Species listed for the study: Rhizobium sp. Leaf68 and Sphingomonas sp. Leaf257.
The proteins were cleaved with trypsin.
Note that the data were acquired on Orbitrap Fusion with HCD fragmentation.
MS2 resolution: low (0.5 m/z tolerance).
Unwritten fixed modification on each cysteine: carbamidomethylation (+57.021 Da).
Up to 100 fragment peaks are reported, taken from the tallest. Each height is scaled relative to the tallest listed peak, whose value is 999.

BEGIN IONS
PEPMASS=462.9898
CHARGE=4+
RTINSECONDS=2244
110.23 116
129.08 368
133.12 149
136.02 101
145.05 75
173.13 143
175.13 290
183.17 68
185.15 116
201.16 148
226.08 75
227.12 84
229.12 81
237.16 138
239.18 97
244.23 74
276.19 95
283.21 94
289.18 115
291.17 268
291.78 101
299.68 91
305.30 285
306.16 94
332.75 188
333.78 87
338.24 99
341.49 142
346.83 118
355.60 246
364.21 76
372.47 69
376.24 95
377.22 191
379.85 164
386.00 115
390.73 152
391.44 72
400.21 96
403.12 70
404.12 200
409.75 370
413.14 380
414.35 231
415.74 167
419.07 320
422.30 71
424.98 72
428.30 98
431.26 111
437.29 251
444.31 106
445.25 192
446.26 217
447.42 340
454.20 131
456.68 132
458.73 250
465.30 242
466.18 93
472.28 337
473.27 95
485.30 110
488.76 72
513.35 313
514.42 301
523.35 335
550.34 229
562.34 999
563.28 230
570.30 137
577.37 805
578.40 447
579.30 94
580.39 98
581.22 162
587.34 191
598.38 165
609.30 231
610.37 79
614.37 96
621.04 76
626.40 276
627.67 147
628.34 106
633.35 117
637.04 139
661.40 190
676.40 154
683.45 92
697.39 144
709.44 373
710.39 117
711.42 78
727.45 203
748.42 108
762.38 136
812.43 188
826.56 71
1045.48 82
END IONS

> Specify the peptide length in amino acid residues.
Its length is 16 residues.

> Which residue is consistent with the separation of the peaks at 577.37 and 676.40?
Subtraction gives 99.03, which matches the residue mass of valine (V) (99.07).

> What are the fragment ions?
175.13: y1 +R
377.22: y3 +AM
577.37: y5 +LS
676.40: y6 +V
488.76: y9^2 +GDK
570.30: y10^2 +Y
621.04: y11^2 +T
244.23: b2 +SR
472.28: b4 +VE
609.30: b5 +H
437.29: b7^2 +TY
1045.48: b9 +GD
523.35: b9^2
587.34: b10^2 +K
637.04: b11^2 +V
424.98: b11^3
446.26: y4-H2O
226.08: b2-H2O
227.12: b2-NH3
289.18: y2-NH3 or y5^2
458.73: precursor-H2O^4
110.23: immonium H
136.02: immonium Y
473.27: b4 M+1
610.37: b5 M+1

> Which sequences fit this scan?
SRVEHTYGDKVLSAMR (prob. 0.99)

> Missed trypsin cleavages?
No cut occurred after R2 and K10, so the count is 2.

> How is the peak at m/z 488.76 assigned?
The ion y9^2 accounts for m/z 488.76: the last 9 residues (GDKVLSAMR), charge 2+.

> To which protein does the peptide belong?
Decarboxylating 6-phosphogluconate dehydrogenase (gnd, A0A7Y7QSN2, Sphingomonas sanguinis), residues 301 to 316.

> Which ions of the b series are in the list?
b2, b4, b5, b7, b9, b10 and b11.